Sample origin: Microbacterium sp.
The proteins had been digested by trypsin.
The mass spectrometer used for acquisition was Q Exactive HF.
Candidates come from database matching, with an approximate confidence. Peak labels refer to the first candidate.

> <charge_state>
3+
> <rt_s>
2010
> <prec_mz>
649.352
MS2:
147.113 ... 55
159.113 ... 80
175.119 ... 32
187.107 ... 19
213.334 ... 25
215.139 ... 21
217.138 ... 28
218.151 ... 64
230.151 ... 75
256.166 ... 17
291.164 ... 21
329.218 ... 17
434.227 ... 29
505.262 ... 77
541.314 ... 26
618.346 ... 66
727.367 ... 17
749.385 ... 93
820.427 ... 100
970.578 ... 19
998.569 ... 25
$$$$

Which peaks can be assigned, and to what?
147.113 is y1 | 218.151 is y2 | 230.151 is b2 | 329.218 is b3 | 434.227 is y4 | 505.262 is y5 | 618.346 is y6 | 749.385 is y7 | 820.427 is y8 | 998.569 is b9

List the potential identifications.
TKVLRAEEAQAMIASEAK (near certain)

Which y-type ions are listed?
y1, y2, y4, y5, y6, y7 and y8.

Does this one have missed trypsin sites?
The chain stayed uncut after K2 and R5, which makes 2.

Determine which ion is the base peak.
Peak m/z 820.427 -> y8: the last 8 residues (AMIASEAK), charge 1+.

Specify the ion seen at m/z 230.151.
That peak, m/z 230.151, is b2: the first 2 residues (TK), charge 1+.